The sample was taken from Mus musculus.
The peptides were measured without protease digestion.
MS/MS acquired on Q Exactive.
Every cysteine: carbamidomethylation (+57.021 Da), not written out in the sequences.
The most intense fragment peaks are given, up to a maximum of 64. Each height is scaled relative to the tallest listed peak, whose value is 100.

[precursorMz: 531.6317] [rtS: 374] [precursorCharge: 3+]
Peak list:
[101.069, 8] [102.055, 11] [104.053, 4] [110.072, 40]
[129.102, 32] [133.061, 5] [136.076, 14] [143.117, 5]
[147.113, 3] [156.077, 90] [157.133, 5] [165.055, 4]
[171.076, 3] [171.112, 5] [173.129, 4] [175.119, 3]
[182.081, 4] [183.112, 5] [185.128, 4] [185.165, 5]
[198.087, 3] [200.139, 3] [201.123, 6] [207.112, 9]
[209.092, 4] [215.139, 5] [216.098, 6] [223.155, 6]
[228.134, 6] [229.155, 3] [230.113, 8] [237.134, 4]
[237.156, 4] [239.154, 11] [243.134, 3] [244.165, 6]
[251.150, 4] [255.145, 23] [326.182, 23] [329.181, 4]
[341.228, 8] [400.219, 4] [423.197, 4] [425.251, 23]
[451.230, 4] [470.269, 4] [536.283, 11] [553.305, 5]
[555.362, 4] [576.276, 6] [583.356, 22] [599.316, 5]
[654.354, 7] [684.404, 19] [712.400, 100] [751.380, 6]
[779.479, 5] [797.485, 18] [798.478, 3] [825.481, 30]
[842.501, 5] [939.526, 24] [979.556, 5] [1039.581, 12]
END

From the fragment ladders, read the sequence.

The precursor sits at m/z 531.6317 with charge 3+, so the neutral mass is 1591.873 Da.

y ladder (C-terminus first), start = water + proton (19.018):
y1 156.077: +137.059 = H
y2 255.145: +99.068 = V
y3 326.182: +71.037 = A
y4 425.251: +99.069 = V
y5 553.305: +128.054 = Q
y6 654.354: +101.049 = T
Delta (MH+ - last y): 938.53 = a gap (residues unknown)

b series, read from the N-terminus, starting from a proton (1.007):
b2 185.128: +184.121 = possibly A + L/I (order not shown)
b3 341.228: +156.100 = R
b5 583.356: +242.128 = possibly E + L/I, or K + N (order not shown)
b6 712.400: +129.044 = E
b7 825.481: +113.081 = L/I
b8 939.526: +114.045 = N

What the steps support is <184.121>R<242.128>ELNTQVAVH; they leave the rest open. I and L are not distinguished.

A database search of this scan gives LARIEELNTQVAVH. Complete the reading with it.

The gap of 184.121 is LA, calculated 184.121.
The gap of 242.128 is IE, calculated 242.127.
Whole peptide: calculated 1591.868 Da, measured 1591.873.

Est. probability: 99%
What each peak is: immonium Q 101.069; immonium E 102.055; immonium H 110.072; internal VA-CO 143.117; y(1) 156.077; a(2) 157.133; internal VA 171.112; b(2) 185.128; internal NT-H2O 198.087; internal LN-CO 200.139; internal IE-CO 215.139; internal NT 216.098; internal LN 228.134; internal TQ 230.113; y(2)-H2O 237.134; internal IE 243.134; y(2) 255.145; y(3) 326.182; internal LNT 329.181; b(3) 341.228; internal TQVA 400.219; y(4) 425.251; b(8)^2 470.269; y(5)-NH3 536.283; y(5) 553.305; a(5) 555.362; b(5) 583.356; y(6) 654.354; a(6) 684.404; b(6) 712.400; y(7)-NH3 751.380; a(7) 797.485; b(7) 825.481; b(8) 939.526